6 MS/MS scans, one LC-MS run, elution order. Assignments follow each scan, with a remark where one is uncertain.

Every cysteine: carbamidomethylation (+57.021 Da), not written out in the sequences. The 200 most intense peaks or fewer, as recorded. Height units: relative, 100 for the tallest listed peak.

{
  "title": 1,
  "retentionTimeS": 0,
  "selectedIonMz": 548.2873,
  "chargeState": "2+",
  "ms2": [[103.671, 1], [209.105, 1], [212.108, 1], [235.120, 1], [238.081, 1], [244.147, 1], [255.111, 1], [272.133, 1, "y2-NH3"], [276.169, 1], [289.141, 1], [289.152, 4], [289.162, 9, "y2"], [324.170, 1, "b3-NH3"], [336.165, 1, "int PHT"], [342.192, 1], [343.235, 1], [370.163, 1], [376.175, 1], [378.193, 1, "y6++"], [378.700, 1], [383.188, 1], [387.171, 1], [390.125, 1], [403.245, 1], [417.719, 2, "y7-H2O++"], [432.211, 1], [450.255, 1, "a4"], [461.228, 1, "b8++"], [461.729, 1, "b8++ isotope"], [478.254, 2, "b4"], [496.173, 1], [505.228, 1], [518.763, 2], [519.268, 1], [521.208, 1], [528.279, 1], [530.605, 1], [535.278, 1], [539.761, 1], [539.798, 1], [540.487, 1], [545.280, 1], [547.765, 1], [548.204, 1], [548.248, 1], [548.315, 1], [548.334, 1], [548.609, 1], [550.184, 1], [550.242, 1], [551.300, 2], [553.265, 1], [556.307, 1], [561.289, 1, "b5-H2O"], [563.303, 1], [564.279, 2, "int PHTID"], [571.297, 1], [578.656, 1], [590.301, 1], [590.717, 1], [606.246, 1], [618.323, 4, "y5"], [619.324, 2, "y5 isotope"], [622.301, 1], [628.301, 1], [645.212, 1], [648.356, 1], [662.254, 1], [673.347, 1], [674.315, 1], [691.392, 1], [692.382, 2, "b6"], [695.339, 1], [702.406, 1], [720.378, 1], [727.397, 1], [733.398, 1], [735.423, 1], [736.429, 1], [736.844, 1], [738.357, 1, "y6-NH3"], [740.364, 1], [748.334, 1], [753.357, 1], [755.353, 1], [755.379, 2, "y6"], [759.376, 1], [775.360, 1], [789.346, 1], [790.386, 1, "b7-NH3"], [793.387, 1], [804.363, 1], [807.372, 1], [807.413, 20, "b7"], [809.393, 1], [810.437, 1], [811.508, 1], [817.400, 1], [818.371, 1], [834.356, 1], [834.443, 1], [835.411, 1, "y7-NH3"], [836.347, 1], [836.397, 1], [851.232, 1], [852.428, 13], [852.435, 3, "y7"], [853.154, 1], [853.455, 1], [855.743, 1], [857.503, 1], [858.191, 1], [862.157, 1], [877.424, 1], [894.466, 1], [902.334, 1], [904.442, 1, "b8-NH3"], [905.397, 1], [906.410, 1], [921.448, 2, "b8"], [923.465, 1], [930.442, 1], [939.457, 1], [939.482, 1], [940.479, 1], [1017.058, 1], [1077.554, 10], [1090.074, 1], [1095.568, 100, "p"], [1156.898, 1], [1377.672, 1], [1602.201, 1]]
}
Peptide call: SRPHTIDNR [probable]

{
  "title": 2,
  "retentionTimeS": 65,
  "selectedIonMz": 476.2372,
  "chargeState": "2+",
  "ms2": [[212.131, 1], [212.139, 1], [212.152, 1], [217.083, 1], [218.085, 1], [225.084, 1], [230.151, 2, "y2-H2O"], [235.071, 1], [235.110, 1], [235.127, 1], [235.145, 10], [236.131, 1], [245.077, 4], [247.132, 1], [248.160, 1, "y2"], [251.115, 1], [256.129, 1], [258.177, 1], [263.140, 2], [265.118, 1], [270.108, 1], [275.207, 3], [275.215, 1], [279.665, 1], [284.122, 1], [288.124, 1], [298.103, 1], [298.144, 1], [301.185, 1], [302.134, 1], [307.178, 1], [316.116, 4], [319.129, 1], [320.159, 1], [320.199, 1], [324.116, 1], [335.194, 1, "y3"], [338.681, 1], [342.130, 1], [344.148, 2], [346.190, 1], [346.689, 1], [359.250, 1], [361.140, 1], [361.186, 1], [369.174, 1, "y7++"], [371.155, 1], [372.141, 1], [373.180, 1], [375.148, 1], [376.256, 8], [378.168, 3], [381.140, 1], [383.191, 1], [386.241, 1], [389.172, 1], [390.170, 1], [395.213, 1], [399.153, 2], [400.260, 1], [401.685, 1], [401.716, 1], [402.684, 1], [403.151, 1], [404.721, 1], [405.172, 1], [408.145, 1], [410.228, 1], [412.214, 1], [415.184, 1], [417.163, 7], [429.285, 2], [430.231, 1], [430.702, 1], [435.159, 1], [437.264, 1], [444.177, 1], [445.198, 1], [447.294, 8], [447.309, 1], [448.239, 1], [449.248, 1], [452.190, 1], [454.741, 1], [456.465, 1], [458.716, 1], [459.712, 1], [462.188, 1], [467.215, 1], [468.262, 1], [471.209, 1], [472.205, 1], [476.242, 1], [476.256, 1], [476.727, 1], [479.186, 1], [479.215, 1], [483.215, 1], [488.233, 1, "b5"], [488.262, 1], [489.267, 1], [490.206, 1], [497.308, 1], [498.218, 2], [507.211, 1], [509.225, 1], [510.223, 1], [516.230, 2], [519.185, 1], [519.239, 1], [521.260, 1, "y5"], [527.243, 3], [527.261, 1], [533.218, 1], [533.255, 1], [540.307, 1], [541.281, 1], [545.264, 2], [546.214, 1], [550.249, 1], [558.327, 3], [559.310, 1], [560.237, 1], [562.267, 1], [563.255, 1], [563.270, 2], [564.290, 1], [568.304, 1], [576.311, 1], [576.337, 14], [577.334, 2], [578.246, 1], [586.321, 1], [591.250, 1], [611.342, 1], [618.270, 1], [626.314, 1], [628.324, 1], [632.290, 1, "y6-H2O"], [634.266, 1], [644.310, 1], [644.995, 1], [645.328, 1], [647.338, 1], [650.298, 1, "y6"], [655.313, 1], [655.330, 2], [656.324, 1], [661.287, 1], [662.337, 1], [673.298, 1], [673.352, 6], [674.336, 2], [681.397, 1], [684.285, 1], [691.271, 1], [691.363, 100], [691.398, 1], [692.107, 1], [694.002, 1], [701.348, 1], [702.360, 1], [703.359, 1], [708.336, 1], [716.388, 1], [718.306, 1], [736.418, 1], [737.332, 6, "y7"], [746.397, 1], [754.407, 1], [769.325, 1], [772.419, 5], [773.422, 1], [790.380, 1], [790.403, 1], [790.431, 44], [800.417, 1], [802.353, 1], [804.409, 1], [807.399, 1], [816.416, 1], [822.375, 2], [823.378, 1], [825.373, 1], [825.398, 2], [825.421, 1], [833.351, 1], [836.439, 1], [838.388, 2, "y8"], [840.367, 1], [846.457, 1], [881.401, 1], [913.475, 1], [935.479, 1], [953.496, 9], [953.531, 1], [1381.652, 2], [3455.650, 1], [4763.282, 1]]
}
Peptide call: ITSEGESTK [favoured]

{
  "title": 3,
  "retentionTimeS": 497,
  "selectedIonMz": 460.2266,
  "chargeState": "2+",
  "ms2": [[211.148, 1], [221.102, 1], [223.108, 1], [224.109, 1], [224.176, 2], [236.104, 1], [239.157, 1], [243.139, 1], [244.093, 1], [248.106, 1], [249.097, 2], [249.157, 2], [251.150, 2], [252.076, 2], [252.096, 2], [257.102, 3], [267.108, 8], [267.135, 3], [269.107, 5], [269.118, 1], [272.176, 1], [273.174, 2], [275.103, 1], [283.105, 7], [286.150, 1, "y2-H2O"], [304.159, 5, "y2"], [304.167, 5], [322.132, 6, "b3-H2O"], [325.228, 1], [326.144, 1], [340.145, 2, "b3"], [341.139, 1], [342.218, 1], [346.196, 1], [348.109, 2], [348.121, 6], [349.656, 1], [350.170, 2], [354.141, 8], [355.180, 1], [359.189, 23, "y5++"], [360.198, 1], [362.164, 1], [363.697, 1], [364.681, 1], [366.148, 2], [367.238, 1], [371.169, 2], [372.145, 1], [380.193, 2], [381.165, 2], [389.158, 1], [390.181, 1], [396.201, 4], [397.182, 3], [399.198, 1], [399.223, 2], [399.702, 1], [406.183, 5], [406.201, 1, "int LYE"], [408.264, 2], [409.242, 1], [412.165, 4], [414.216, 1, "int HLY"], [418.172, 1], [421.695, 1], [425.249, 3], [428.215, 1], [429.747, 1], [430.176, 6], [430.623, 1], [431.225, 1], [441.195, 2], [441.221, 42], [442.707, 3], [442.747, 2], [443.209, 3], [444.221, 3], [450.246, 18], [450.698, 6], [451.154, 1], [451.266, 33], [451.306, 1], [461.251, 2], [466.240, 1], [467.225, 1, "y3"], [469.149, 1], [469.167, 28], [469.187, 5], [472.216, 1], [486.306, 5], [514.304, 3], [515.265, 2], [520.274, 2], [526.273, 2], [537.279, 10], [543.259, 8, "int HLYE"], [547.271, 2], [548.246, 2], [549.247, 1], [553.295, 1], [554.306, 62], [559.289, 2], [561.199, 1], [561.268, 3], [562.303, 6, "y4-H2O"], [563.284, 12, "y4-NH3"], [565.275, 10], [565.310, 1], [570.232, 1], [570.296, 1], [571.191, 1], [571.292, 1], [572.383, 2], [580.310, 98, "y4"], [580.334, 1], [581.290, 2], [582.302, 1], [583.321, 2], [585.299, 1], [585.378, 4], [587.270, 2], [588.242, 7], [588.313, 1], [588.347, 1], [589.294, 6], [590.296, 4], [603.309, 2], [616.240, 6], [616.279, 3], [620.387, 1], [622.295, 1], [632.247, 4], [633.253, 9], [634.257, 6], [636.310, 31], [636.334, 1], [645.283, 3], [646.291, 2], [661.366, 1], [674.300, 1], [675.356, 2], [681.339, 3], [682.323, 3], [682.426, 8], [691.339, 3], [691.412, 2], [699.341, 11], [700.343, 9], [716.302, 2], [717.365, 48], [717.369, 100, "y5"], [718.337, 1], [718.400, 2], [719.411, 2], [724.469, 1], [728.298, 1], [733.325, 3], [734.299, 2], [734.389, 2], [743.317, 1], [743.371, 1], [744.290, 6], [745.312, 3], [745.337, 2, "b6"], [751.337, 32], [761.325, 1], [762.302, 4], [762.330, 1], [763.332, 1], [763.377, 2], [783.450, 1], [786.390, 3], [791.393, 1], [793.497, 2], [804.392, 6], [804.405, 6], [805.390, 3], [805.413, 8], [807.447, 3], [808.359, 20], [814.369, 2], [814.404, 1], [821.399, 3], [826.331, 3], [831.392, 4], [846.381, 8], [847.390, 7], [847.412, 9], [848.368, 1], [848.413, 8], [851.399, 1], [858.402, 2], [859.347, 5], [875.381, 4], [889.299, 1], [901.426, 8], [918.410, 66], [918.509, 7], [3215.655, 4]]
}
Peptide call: MAHLYER [outside chance]; or MAHIYER [outside chance]
These differ only by I and L, which have the same mass.

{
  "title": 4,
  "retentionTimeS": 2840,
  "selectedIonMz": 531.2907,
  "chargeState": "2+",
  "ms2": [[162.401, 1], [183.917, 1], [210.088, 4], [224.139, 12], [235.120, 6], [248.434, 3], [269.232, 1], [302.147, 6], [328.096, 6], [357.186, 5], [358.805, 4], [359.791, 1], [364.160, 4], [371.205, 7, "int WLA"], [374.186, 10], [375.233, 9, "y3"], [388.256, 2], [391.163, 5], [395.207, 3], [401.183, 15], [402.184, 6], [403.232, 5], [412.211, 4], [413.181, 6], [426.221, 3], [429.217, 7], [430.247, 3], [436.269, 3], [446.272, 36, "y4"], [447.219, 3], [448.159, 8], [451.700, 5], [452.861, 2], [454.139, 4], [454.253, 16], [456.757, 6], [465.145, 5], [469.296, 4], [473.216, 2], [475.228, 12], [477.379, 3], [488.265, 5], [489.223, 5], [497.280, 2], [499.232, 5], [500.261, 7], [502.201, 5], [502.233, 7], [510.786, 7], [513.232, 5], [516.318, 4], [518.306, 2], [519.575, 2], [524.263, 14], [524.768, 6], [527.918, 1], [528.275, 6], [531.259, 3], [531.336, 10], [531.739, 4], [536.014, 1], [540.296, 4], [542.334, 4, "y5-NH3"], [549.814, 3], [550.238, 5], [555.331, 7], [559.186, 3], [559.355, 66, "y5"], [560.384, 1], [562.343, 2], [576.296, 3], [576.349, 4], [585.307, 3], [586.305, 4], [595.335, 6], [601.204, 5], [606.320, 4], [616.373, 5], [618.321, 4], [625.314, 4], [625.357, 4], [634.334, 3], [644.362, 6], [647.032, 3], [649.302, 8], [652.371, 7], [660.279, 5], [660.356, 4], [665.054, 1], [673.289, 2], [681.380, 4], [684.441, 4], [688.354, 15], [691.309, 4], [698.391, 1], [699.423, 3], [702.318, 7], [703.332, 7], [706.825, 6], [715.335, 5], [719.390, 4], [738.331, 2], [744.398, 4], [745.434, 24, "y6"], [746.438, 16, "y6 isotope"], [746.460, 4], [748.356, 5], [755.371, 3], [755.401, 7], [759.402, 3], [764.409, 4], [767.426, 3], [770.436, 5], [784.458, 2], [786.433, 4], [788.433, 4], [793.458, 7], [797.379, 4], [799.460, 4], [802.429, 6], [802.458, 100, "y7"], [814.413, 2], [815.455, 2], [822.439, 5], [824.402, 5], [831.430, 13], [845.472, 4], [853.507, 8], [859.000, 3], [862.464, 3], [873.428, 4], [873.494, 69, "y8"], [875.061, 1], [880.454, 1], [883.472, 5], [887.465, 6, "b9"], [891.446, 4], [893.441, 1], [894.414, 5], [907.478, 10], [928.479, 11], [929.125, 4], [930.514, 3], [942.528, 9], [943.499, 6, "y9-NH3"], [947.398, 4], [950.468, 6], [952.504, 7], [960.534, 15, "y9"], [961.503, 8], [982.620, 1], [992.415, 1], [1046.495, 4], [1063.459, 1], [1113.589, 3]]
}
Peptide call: TSAGWLALSR [secure]

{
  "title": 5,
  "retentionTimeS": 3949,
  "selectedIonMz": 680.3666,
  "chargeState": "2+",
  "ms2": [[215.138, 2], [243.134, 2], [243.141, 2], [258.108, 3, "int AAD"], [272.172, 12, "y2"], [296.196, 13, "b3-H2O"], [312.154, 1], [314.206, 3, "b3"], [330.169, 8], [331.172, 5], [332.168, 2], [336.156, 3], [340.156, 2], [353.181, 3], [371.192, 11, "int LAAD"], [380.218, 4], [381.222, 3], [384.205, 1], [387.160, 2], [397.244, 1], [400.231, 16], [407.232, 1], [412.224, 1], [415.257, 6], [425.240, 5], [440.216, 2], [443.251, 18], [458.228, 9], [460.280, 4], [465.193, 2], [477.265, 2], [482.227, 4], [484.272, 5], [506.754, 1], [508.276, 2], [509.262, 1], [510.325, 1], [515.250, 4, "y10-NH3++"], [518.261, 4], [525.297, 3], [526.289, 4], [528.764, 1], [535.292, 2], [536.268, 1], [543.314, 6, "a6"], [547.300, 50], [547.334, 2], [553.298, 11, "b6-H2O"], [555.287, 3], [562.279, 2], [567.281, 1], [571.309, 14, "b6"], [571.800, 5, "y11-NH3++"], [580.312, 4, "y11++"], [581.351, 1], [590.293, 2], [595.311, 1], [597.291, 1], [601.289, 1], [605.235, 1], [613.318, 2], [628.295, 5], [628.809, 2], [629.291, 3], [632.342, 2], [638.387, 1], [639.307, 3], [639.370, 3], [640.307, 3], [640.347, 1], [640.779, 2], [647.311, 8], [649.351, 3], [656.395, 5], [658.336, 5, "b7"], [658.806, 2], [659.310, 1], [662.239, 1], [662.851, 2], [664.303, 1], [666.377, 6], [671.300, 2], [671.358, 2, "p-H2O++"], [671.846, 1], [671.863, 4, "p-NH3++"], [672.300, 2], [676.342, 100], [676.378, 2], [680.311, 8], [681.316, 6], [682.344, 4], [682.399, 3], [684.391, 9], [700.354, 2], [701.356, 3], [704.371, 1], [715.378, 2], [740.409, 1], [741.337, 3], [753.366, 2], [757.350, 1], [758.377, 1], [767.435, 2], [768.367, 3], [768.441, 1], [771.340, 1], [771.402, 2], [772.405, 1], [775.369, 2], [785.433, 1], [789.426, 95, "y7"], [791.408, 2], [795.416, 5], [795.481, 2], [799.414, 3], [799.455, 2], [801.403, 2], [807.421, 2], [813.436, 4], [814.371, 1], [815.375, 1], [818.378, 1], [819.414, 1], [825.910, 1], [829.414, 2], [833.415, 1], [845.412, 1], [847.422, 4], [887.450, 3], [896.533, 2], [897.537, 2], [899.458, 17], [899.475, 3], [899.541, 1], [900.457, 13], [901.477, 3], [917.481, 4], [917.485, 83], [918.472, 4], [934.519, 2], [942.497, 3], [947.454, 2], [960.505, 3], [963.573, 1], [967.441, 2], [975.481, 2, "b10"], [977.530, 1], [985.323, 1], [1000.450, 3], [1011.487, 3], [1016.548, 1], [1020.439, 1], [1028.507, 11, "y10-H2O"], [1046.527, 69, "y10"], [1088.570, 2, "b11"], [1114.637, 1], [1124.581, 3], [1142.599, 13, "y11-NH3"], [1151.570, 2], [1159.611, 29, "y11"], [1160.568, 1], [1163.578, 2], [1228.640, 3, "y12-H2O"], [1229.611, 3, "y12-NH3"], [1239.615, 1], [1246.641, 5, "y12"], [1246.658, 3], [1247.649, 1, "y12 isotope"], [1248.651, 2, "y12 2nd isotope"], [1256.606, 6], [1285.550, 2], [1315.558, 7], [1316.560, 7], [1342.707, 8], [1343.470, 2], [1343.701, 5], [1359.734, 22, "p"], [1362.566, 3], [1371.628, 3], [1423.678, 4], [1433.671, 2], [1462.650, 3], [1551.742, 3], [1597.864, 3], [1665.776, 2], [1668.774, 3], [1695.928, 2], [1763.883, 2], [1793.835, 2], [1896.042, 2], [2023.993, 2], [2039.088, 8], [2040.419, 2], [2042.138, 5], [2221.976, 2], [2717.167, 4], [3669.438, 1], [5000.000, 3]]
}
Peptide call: LSLAADSM[+15.9949]GIIPR [probable]

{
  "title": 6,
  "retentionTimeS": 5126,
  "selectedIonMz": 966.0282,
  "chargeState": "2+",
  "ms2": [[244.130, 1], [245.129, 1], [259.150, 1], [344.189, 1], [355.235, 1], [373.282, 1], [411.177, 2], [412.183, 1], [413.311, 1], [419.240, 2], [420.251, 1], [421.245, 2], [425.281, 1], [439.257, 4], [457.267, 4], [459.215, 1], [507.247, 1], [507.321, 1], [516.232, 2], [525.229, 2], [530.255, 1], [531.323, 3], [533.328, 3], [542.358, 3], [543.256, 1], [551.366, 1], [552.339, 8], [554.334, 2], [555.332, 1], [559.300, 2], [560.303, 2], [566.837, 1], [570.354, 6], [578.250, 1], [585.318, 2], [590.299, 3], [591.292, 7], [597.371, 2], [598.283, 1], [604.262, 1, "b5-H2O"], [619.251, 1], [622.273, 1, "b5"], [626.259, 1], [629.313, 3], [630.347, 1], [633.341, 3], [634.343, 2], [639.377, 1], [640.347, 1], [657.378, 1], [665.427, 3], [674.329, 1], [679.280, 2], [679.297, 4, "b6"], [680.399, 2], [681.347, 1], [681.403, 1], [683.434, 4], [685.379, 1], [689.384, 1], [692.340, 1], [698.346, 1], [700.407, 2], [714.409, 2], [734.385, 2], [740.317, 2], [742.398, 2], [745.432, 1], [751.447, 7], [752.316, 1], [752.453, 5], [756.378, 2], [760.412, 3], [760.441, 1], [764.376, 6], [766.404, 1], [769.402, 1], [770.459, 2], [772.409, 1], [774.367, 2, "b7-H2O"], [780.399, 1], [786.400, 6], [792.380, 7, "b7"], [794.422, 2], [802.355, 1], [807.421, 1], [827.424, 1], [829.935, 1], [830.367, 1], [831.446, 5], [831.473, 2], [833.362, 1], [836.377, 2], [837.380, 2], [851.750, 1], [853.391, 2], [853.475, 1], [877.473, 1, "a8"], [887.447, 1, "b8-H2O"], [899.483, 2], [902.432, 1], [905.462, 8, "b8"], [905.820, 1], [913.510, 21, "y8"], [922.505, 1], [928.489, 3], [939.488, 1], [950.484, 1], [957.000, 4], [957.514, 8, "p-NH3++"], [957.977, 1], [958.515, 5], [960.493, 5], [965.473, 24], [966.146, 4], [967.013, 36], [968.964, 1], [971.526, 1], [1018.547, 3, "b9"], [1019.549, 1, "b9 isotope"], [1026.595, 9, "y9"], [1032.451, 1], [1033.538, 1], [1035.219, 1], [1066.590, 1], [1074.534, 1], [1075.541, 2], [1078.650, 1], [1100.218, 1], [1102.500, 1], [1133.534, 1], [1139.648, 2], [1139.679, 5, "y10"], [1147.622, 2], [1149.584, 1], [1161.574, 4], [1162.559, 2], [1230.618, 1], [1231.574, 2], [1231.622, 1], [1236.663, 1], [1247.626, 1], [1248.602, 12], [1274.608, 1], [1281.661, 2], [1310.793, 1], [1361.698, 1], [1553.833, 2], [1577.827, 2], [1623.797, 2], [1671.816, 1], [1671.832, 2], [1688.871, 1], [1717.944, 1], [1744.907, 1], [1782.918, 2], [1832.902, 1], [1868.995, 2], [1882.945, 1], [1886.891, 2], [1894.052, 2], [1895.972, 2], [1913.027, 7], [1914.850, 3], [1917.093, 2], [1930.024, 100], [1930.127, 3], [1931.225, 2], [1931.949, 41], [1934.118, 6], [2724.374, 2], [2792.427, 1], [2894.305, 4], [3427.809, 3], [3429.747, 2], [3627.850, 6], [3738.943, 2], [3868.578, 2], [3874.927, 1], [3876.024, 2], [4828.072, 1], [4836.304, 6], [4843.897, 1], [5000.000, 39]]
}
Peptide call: YLTDEGLIIPAINTELR [probable]

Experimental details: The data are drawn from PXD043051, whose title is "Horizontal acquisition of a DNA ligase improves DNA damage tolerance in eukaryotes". Species of origin: Adineta vaga. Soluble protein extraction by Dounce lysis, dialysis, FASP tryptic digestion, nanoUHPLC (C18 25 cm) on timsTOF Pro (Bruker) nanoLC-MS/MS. Conditions of this sample: material: whole animal soluble protein extract. Peptides were generated by digestion with trypsin. MS/MS acquired on timsTOF Pro.